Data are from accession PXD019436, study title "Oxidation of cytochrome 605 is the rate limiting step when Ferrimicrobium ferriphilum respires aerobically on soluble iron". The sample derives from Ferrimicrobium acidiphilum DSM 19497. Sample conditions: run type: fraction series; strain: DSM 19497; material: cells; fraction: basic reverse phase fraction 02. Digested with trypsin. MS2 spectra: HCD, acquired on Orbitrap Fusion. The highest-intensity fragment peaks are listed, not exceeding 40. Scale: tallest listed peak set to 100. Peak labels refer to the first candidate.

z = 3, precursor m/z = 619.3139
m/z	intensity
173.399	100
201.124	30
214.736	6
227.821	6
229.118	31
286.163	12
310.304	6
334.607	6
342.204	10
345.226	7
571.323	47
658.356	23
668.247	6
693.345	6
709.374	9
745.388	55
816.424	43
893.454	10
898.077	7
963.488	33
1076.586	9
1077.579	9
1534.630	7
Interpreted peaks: 201.124 -> a2, 229.118 -> b2, 286.163 -> y5^2, 342.204 -> b3, 345.226 -> y3, 571.323 -> y5, 658.356 -> y6, 745.388 -> y7, 816.424 -> y8, 893.454 -> b8, 963.488 -> y9, 1076.586 -> y10
Call: DLIYSGMLFASSPEGLR (secure)
Elemental formula: C83H130N20O26S; Monoisotopic mass: 1854.9186 Da; Cleavages seen: 9 of 16; Taxon: Ferrimicrobium acidiphilum; Neutral mass: 1854.920 Da